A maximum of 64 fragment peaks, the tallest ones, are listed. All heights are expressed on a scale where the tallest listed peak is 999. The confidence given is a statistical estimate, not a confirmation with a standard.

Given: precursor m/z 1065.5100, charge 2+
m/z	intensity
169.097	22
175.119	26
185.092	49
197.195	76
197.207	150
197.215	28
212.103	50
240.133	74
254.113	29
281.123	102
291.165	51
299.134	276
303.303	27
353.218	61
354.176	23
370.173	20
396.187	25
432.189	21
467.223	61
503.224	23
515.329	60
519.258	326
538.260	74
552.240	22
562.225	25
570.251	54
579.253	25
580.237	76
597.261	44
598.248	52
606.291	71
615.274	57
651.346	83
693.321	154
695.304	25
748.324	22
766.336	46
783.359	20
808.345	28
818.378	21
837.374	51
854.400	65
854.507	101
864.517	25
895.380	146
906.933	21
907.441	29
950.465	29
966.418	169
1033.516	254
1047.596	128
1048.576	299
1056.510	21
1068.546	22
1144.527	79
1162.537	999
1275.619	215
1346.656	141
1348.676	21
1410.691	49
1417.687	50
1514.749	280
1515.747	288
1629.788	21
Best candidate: AASSPSNPAALPVASDSSPMGSK picked at isotope +1
P(correct): 0.90
Molecular formula: C88H145N25O34S
Monoisotopic mass: 2128.0106 Da
Species: Homo sapiens
Stretches of unproven order: A1-S3, P5-N7, P12-V13, P19-M20, G21-K23
Annotation:
* 169.097 = int(PA)
* 185.092 = int(SP)
* 212.103 = b3-H2O
* 240.133 = int(PAA)
* 291.165 = y3
* 299.134 = b4-H2O
* 353.218 = int(PAAL)
* 354.176 = int(NPAA)
* 370.173 = int(SNPA)
* 396.187 = b5-H2O
* 467.223 = int(PSNPA)
* 519.258 = y5
* 538.260 = int(PSNPAA)
* 597.261 = b7-H2O
* 598.248 = b7-NH3
* 606.291 = y6
* 615.274 = b7
* 693.321 = y7
* 695.304 = b8-NH3
* 766.336 = b9-NH3
* 783.359 = b9
* 808.345 = y8
* 837.374 = b10-NH3
* 854.400 = b10
* 895.380 = y9
* 906.933 = y19²⁺
* 907.441 = y19²⁺ iso1
* 950.465 = y20²⁺
* 966.418 = y10
* 1144.527 = y12-H2O
* 1162.537 = y12
* 1275.619 = y13
* 1346.656 = y14
* 1417.687 = y15
* 1514.749 = y16
* 1515.747 = y16 iso1

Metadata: Sample species: Homo sapiens. The sample: strain: HEK293; material: cells; extract: total proteome; method: SILAC labelling; fraction: 01. The protein sample was treated with trypsin for digestion. Spectra were acquired by HCD fragmentation.